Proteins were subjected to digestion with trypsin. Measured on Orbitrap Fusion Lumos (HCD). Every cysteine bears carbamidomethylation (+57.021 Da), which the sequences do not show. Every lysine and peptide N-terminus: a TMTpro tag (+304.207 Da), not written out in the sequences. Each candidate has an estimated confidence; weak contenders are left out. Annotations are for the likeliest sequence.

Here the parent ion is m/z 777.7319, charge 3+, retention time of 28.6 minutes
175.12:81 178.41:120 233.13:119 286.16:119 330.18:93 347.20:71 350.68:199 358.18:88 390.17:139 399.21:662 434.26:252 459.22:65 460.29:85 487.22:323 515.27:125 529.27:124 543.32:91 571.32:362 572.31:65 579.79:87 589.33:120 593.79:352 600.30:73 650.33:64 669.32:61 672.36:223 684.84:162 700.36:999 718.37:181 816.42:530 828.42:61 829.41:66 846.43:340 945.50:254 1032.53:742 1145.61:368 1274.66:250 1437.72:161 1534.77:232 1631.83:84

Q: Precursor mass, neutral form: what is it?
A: It comes to 2330.174 Da, via (m/z − 1.00728) × 3.

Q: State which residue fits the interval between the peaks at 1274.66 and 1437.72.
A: That is a gap of 163.06, so it matches tyrosine (Y) (residue mass 163.06).

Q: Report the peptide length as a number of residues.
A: The peptide has 17 residues.

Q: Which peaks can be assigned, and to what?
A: y1 175.12; y3 347.20; y4 460.29; y5 589.33; y6 718.37; y7 846.43; y8 945.50; y9 1032.53; y10 1145.61; y11 1274.66; y12 1437.72; y13 1534.77; y14 1631.83; y14^2+ 816.42; b1 434.26; b2 571.32; b2^2+ 286.16; b3 700.36; b3^2+ 350.68; b4^2+ 399.21; b6^2+ 529.27; b7^2+ 593.79; b8^2+ 650.33; y3-NH3 330.18; y7-H2O 828.42; y7-NH3 829.41; b9-H2O^2+ 684.84; a2 543.32; a3 672.36; int PPY 358.18; int PYE 390.17; int EPPY 487.22; int PPYEI 600.30

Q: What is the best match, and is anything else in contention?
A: EHEPPYEISVQEEITAR
Assignment confidence: near certain, 99%

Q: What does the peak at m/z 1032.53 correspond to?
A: Ion: y9. m/z: 1032.53. Corresponds to the last 9 residues (SVQEEITAR), charge 1+.

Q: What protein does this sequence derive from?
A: 4'-phosphopantetheine phosphatase (PANK4, Q9NVE7), residues 74 to 90.

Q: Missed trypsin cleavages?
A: Count: 0.

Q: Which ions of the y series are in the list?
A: y1, y3, y4, y5, y6, y7, y8, y9, y10, y11, y12, y13 and y14.